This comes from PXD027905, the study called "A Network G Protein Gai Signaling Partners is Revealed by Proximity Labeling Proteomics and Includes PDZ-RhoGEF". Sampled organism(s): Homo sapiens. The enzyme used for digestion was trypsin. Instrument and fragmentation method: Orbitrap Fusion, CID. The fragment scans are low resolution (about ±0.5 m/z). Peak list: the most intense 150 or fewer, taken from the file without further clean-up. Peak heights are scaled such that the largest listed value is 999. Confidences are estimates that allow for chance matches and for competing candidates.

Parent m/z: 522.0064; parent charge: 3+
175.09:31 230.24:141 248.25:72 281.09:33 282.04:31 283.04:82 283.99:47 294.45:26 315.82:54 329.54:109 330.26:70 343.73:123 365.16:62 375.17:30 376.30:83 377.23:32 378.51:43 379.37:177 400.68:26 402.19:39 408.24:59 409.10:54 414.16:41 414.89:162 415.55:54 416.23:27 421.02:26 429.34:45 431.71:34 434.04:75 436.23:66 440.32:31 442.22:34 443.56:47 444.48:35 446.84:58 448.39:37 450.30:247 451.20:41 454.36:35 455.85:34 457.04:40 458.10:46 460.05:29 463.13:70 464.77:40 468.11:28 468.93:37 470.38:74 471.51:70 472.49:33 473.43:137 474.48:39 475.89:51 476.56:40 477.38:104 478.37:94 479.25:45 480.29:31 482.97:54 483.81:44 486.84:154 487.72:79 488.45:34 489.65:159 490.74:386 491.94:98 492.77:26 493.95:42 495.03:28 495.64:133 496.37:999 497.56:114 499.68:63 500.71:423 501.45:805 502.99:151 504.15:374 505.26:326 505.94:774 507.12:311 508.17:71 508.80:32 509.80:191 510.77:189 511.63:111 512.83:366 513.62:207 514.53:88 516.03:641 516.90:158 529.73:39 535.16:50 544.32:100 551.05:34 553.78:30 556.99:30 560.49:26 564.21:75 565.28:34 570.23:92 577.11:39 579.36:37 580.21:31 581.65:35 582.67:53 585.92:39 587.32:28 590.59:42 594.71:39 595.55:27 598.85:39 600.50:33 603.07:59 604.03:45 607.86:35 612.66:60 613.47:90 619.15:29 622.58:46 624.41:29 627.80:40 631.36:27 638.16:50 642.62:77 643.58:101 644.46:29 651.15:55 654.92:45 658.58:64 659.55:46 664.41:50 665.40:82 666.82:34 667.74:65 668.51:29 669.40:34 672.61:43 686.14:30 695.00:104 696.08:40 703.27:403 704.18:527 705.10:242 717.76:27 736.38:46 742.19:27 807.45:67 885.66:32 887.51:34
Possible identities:
- (tmt)-K(tmt)AVAATSTK(tmt) (0.99)
Explained intensity: 15%
Bonds covered: 7 of 8
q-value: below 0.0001
Source protein: SEC23-interacting protein (SEC23IP, Q9Y6Y8)
Location: 715-723
Species: Homo sapiens
Neutral mass: 1562.997 Da
Residues whose order the peaks leave open: A2-V3
Fragment annotation: 376.30: y1, 379.37: b3^2, 414.89: b4^2, 450.30: b5^2, 477.38: y2, 489.65: y8^2, 500.71: b6^2, 516.03: p-H2O^3, 544.32: b7^2, 665.40: y4, 807.45: y6